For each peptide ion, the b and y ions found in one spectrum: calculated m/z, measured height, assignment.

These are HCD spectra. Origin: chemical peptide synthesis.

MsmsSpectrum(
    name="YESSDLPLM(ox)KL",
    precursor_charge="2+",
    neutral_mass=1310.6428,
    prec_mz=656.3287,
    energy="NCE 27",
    masses=[132.102, 260.197, 293.113, 309.188, 380.145, 407.232, 467.177, 510.276, 520.316, 574.797, 582.204, 617.369, 695.288, 730.453, 792.341, 845.480, 905.425, 932.512, 1019.544, 1052.460, 1148.587],
    heights=[22, 190, 832, 4, 131, 127, 11, 20, 40, 11, 93, 908, 97, 217, 14, 126, 20, 183, 999, 39, 108],
    label=["y_1", "y_2", "b_2", "y_5^2+", "b_3", "y_3", "b_4", "y_9^2+", "y_4", "y_10^2+", "b_5", "y_5", "b_6", "y_6", "b_7", "y_7", "b_8", "y_8", "y_9", "b_9", "y_10"]
)

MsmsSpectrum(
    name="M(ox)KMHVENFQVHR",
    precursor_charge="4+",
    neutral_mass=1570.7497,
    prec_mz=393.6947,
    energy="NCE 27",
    masses=[156.593, 175.119, 206.127, 272.622, 276.138, 312.178, 322.156, 343.514, 343.690, 386.678, 389.200, 400.712, 411.246, 443.699, 465.233, 514.767, 517.233, 539.305, 544.237, 581.263, 583.297, 630.797, 643.305, 686.373, 800.416, 886.391, 929.459],
    heights=[118, 530, 66, 61, 55, 848, 40, 43, 114, 54, 137, 122, 999, 407, 174, 103, 307, 375, 245, 59, 99, 26, 32, 124, 87, 40, 50],
    label=["y_2^2+", "y_1", "y_3^2+", "b_4^2+", "b_2", "y_2", "b_5^2+", "y_8^3+", "y_5^2+", "b_6^2+", "y_9^3+", "y_6^2+", "y_3", "b_7^2+", "y_7^2+", "y_8^2+", "b_8^2+", "y_4", "b_4", "b_9^2+", "y_9^2+", "b_10^2+", "b_5", "y_5", "y_6", "b_7", "y_7"]
)

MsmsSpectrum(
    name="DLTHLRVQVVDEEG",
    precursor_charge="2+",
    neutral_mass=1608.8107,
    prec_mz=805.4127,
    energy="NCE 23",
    masses=[205.082, 229.118, 334.124, 449.151, 467.225, 482.272, 531.806, 548.220, 580.309, 581.341, 638.854, 640.833, 647.288, 691.357, 703.375, 736.410, 747.899, 767.897, 775.347, 835.478, 874.415, 963.537, 1030.516, 1062.605, 1143.600, 1161.674, 1276.701, 1280.659, 1405.743],
    heights=[63, 34, 51, 121, 52, 105, 231, 89, 57, 376, 452, 106, 59, 83, 651, 63, 60, 999, 41, 74, 19, 132, 70, 155, 46, 197, 76, 20, 23],
    label=["y_2", "b_2", "y_3", "y_4", "b_4", "b_8^2+", "b_9^2+", "y_5", "b_5", "b_10^2+", "b_11^2+", "y_11^2+", "y_6", "y_12^2+", "b_12^2+", "b_6", "y_13^2+", "b_13^2+", "y_7", "b_7", "y_8", "b_8", "y_9", "b_9", "y_10", "b_10", "b_11", "y_11", "b_12"]
)

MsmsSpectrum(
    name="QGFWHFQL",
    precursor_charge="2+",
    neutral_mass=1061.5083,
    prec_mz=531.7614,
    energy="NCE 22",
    masses=[132.102, 186.087, 260.160, 333.156, 402.185, 407.229, 439.221, 466.214, 467.732, 519.235, 544.288, 656.294, 730.367, 803.362, 877.436, 931.421, 934.457],
    heights=[829, 202, 350, 261, 409, 320, 115, 999, 13, 41, 443, 152, 494, 803, 283, 92, 269],
    label=["y_1", "b_2", "y_2", "b_3", "b_6^2+", "y_3", "y_6^2+", "b_7^2+", "y_7^2+", "b_4", "y_4", "b_5", "y_5", "b_6", "y_6", "b_7", "y_7"]
)

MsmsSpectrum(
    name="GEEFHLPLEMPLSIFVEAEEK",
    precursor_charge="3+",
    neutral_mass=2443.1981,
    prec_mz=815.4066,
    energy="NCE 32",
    masses=[147.113, 276.155, 316.114, 405.198, 476.235, 592.276, 600.241, 605.278, 631.337, 704.346, 713.325, 810.378, 851.415, 923.462, 964.499, 1051.531, 1052.505, 1164.615, 1183.545, 1261.667],
    heights=[347, 210, 88, 143, 308, 110, 327, 321, 224, 368, 999, 142, 905, 240, 227, 732, 982, 211, 453, 420],
    label=["y_1", "y_2", "b_3", "y_3", "y_4", "b_10^2+", "b_5", "y_5", "y_11^2+", "y_6", "b_6", "b_7", "y_7", "b_8", "y_8", "y_9", "b_9", "y_10", "b_10", "y_11"]
)